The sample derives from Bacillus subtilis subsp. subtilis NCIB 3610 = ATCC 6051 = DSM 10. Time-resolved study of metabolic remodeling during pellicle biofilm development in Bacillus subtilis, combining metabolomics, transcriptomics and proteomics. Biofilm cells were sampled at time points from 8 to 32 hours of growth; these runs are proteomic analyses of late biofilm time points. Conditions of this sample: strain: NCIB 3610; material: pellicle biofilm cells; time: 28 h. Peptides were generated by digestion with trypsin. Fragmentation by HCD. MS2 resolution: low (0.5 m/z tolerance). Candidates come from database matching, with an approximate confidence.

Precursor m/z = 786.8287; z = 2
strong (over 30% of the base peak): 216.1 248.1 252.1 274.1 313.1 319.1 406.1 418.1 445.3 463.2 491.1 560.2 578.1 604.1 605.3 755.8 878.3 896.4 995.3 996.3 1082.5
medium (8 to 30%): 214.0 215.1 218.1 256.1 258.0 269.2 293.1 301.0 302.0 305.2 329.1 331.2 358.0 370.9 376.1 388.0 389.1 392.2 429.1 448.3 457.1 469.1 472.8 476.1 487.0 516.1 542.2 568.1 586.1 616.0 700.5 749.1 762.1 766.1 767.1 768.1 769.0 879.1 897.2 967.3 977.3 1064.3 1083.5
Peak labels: b(2) (216.1); y(3)-H2O (256.1); y(3) (274.1); y(4) (331.2); b(4) (418.1); b(5)-H2O (457.1); y(5) (491.1); y(6) (578.1); b(6)-H2O (586.1); b(6) (604.1); b(7)-H2O (749.1); b(7) (767.1); b(8)-H2O (878.3); b(8) (896.4); b(8) iso1 (897.2); b(9)-H2O (977.3); b(9) (995.3); b(9) iso1 (996.3); b(10)-H2O (1064.3); b(10) (1082.5); b(10) iso1 (1083.5)
Best hit: KSSDGEYEVSC[+57.0215]GTGP
Estimated confidence: 0.99
Alternative assignments: none
Modified residues: carbamidomethylation on C11
Error: +1.2 ppm
Cleavages seen: 9 of 14
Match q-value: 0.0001
Organism: Bacillus subtilis